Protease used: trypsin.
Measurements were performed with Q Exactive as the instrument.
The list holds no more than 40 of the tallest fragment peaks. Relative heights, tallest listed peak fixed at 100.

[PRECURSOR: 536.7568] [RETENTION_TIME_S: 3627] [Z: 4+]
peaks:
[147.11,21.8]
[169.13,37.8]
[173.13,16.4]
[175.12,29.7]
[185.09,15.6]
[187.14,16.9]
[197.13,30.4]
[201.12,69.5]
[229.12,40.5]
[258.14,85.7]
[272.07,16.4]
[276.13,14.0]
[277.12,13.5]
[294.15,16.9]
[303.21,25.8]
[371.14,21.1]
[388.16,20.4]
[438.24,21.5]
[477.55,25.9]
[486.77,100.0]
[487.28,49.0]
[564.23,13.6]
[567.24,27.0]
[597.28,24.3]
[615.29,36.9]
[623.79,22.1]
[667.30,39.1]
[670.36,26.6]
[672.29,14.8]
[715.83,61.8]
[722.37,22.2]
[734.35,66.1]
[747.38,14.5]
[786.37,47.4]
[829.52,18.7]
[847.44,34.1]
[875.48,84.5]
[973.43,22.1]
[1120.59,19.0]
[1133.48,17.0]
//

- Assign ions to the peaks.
  - y1 +R, 175.12
- y2 +K, 303.21
- y5 +HTE, 670.36
- y9, 1133.48
- y9^2+, 567.24
- y10^2+ +L, 623.79
- y11^2+ +S, 667.30
- y12^2+ +P, 715.83
- y12^3+, 477.55
- b3 +QC[Carbamidomethyl]V, 388.16
- b5 +IN, 615.29
- b2-NH3, 272.07
- b3-NH3, 371.14
- b5-H2O, 597.28

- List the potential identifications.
  QC[Carbamidomethyl]VINVPSLC[Carbamidomethyl]GMDHTEKR
How sure: 99%
Runners-up: n/a

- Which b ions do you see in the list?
  b3 and b5.

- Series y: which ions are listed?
  y1, y2, y5, y9, y10, y11 and y12.